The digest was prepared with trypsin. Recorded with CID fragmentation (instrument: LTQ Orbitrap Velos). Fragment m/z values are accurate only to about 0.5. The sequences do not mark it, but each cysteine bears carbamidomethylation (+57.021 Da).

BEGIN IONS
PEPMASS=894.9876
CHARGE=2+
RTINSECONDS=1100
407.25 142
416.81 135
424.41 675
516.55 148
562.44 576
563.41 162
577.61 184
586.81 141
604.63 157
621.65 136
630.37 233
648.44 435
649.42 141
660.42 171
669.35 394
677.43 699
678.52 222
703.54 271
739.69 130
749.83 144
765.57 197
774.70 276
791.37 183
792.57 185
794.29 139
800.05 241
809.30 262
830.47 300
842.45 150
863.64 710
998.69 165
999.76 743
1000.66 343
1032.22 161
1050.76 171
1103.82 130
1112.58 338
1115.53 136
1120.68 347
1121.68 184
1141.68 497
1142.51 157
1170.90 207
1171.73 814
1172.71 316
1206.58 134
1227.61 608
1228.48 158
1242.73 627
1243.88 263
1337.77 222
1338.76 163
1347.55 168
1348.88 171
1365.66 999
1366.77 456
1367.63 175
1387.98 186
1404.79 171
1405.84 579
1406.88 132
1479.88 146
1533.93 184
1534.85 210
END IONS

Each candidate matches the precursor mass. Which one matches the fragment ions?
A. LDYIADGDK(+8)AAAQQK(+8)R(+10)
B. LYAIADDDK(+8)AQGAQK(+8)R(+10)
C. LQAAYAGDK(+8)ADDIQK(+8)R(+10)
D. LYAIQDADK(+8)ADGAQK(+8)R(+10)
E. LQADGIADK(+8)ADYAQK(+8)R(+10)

C: LQAAYAGDK(+8)ADDIQK(+8)R(+10).

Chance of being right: 0.99
Annotated peaks:
ion	m/z
y4	562.44
y4 M+1	563.41
y5-NH3	660.42
y5	677.43
y5 M+1	678.52
y12(2+)	703.54
y14(2+)	774.70
y6	792.57
y7	863.64
y8	999.76
y8 M+1	1000.66
b11	1112.58
y10	1171.73
y10 M+1	1172.71
b12	1227.61
b12 M+1	1228.48
y11	1242.73
y11 M+1	1243.88
y12	1405.84
y12 M+1	1406.88